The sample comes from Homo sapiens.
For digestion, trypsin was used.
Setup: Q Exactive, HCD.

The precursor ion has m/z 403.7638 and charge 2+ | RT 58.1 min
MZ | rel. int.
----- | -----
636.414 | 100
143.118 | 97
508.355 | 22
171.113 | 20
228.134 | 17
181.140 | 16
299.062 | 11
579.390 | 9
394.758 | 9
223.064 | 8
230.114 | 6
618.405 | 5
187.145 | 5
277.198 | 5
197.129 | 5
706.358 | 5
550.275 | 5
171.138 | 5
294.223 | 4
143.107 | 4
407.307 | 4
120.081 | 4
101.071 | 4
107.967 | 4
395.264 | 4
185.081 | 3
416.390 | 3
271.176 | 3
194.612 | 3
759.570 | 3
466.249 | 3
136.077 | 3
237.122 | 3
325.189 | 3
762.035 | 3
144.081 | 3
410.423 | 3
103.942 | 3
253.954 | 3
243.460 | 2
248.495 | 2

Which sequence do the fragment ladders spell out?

With a charge of 2+, the precursor at m/z 403.7638 amounts to 805.513 Da as a neutral molecule.

y series from the C-terminal end, starting value H2O + H+ (19.018):
y1 181.140: +162.122 = R(+6.02)
y2 294.223: +113.083 = L/I
y3 407.307: +113.084 = L/I
y4 508.355: +101.048 = T
y5 579.390: +71.035 = A
y6 636.414: +57.024 = G
Last y -> MH+ (whole peptide): 170.11 = possibly A + V, or G + L/I

b series, N-terminal residue first, counted from a proton (1.007):
b2 171.113: +170.106 = possibly A + V, or G + L/I
b3 228.134: +57.021 = G

From these steps alone: <170.106>GATLLR(+6). Any L could be I.

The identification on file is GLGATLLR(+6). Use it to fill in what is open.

170.106: GL, 170.106 by calculation
Its calculated mass is 805.512 Da, and the precursor gives 805.513.

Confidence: secure
Assignments: a2 = 143.12; b2 = 171.11; y1 = 181.14; b3 = 228.13; internal GAT = 230.11; y2-NH3 = 277.20; y2 = 294.22; precursor-H2O++ = 394.76; y3 = 407.31; y4 = 508.36; y5 = 579.39; y6-H2O = 618.41; y6 = 636.41